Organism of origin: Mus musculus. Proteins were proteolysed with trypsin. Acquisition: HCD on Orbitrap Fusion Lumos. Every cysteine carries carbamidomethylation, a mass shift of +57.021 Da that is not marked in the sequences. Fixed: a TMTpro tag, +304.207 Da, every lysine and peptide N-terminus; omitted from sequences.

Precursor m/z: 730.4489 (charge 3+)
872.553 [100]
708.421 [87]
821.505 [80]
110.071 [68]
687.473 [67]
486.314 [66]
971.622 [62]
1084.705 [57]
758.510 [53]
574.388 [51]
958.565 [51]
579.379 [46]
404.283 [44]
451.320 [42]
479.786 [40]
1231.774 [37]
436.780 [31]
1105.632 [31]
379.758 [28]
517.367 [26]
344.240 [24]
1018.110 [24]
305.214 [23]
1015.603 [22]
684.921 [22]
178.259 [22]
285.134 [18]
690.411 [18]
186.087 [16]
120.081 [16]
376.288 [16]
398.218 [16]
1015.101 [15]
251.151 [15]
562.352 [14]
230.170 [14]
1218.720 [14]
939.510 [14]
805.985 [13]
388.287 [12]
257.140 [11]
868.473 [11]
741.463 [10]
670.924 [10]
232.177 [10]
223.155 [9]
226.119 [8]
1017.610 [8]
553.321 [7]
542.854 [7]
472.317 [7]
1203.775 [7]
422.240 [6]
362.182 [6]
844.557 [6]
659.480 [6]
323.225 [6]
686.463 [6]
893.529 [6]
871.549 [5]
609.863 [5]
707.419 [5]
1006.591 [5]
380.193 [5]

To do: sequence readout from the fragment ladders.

Neutral mass 2188.325 Da (precursor m/z 730.4489, 3+).

y series read C-terminus first; origin at water plus a proton (19.018):
y1 451.320: +432.302 = K(+304.21)
y2 579.379: +128.059 = Q
y3 708.421: +129.042 = E
y4 821.505: +113.084 = L/I
y5 958.565: +137.060 = H
y6 1105.632: +147.067 = F
y7 1218.720: +113.088 = L/I
Delta mass, final y ion to intact peptide (MH+): 970.61 = unidentified residues

b ions read from the N-terminal end; the starting point is a proton (1.007):
b1 404.283: +403.276 = V with the terminal +304.21
b2 517.367: +113.084 = L/I
b3 574.388: +57.021 = G
b4 687.473: +113.085 = L/I
b5 758.510: +71.037 = A
b6 872.553: +114.043 = N
b7 971.622: +99.069 = V
b8 1084.705: +113.083 = L/I
b9 1231.774: +147.069 = F

The peptide in the match is VLGIANVLFHLEQK, at 2188.323 Da by calculation. The masses do not tell L from I, so that choice is not read from the ladders.

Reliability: 99%
Peak annotations: 110.071: immonium H, 120.081: immonium F, 186.087: int. AN, 223.155: int. HL-CO, 251.151: int. HL, 257.140: int. FH-CO, 285.134: int. FH, 305.214: tag ion, 362.182: int. HLE-H2O, 376.288: a1, 380.193: int. HLE, 398.218: int. LFH, 404.283: b1, 451.320: y1, 479.786: y5^2, 517.367: b2, 553.321: y6^2, 562.352: y2-NH3, 574.388: b3, 579.379: y2, 609.863: y7^2, 659.480: a4, 684.921: b10^2, 687.473: b4, 690.411: y3-H2O, 707.419: y9-H2O^2, 708.421: y3, 741.463: b11^2, 758.510: b5, 805.985: b12^2, 821.505: y4, 844.557: a6, 872.553: b6, 893.529: y13^2, 958.565: y5, 971.622: b7, 1084.705: b8, 1105.632: y6, 1203.775: a9, 1218.720: y7, 1231.774: b9